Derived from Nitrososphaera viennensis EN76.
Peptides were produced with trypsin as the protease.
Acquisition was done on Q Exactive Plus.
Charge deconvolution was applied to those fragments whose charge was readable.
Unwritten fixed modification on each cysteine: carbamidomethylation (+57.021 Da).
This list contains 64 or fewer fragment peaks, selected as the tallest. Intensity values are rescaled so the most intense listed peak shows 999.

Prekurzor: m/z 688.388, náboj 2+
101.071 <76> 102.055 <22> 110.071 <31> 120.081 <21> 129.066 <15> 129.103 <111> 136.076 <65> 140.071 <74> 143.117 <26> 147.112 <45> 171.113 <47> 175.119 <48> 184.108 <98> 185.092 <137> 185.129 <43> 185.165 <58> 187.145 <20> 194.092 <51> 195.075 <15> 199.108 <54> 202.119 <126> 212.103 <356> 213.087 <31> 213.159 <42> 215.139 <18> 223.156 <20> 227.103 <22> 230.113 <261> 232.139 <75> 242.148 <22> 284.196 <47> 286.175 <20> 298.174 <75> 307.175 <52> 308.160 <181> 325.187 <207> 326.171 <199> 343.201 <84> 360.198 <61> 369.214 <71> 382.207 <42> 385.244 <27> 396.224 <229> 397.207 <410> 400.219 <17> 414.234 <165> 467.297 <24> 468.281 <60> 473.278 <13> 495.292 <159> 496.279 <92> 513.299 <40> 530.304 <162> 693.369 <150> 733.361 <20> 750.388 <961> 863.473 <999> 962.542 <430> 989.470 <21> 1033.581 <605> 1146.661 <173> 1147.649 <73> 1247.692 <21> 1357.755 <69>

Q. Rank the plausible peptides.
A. QTIAVIGYGIQGR
How sure: very strong, 99%

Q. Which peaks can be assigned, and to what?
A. y8 at 863.473; y7 at 750.388; y10 at 1033.581; y9 at 962.542; b4-NH3 at 397.207; b2-H2O at 212.103; b2 at 230.113; b4-H2O at 396.224; b3-H2O at 325.187; b3-NH3 at 326.171; y11 at 1146.661; b4 at 414.234; y5 at 530.304; b5-H2O at 495.292; y6 at 693.369; a2 at 202.119; b5-NH3 at 496.279; b3 at 343.201; a1 at 101.071; y2 at 232.139; imm. Y at 136.076; y3 at 360.198; internal-VI-CO at 185.165; y1 at 175.119; internal-AV at 171.113; internal-IAV at 284.196; internal-IA at 185.129; internal-VI at 213.159; b5 at 513.299; b2-NH3 at 213.087; internal-TIAV at 385.244; internal-AV-CO at 143.117; internal-IQ at 242.148; internal-TI-CO at 187.145; y7-NH3 at 733.361; internal-TIA at 286.175; internal-TI at 215.139; y4 at 473.278

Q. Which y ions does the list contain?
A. y1, y2, y3, y4, y5, y6, y7, y8, y9, y10 and y11.

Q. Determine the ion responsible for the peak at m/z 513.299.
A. m/z 513.299 represents b5, namely the first 5 residues (QTIAV), charge 1+.